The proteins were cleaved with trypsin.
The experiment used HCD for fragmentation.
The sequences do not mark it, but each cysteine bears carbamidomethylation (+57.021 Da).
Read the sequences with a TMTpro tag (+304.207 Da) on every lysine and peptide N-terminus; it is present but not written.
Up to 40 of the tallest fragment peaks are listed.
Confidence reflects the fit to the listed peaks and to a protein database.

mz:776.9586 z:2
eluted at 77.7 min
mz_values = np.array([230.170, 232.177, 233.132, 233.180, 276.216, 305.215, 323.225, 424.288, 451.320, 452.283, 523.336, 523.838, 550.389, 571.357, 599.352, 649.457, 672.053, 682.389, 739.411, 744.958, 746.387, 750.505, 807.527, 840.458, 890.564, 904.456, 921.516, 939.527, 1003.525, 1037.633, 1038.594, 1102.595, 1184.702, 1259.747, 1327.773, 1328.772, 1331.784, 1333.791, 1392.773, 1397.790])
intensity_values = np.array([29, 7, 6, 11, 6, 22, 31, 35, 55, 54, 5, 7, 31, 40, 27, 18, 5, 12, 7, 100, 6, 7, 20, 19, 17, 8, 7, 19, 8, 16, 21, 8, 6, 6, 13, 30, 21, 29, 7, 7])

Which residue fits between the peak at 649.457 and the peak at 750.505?
Between the peaks lies a gap of 101.048, matching threonine (T), for which the residue mass is 101.048.

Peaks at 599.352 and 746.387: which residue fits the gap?
The gap comes to 147.035. The residue that fits is methionine (M) with oxidation, residue mass 147.035.

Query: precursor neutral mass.
1551.903 Da = 2 × (m/z − 1.00728).

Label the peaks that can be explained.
{"y1 +K": 451.320, "y2 +V": 550.389, "y3 +V": 649.457, "y4 +T": 750.505, "y5 +G": 807.527, "b1 +F": 452.283, "b2 +F": 599.352, "b3 +M(ox)": 746.387, "b5 +GT": 904.456, "b6 +V": 1003.525, "b7 +V": 1102.595, "y6-CH4SO": 890.564, "y7-CH4SO": 1037.633, "b3-CH4SO": 682.389, "b4-CH4SO": 739.411, "b5-CH4SO": 840.458, "b6-CH4SO": 939.527, "b7-CH4SO": 1038.594, "a1": 424.288, "a2": 571.357, "precursor-CH4SO^2": 744.958, "tag ion": 305.215}

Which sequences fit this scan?
1. FFM(ox)GTVVK - 99%